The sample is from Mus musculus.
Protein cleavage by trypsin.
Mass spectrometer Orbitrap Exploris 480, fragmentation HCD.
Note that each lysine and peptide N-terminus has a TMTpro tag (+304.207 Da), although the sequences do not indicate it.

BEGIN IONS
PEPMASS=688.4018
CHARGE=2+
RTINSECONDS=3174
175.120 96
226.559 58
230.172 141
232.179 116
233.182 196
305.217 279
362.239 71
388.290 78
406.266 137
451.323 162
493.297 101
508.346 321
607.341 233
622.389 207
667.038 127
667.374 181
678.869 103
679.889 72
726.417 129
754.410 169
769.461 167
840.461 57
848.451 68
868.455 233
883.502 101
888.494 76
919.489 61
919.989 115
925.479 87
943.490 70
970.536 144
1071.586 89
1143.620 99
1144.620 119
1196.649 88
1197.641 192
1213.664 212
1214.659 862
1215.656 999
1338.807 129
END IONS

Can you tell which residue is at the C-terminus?
Lysine, symbol K.

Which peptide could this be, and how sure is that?
1) TSNFNGK	99%

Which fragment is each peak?
y2 = 508.346, whole tag = 305.217, b3 = 607.341, b5 = 868.455, y3 = 622.389, b4 = 754.410, y4 = 769.461, y1 = 451.323, y6 = 970.536, b1 = 406.266, a4 = 726.417, y5 = 883.502, b2 = 493.297, b6 = 925.479, parent-NH3^2 = 679.889, a5 = 840.461

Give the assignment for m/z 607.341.
The peak at m/z 607.341 is b3: the first 3 residues (TSN), charge 1+.

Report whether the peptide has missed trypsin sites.
Missed sites: 0.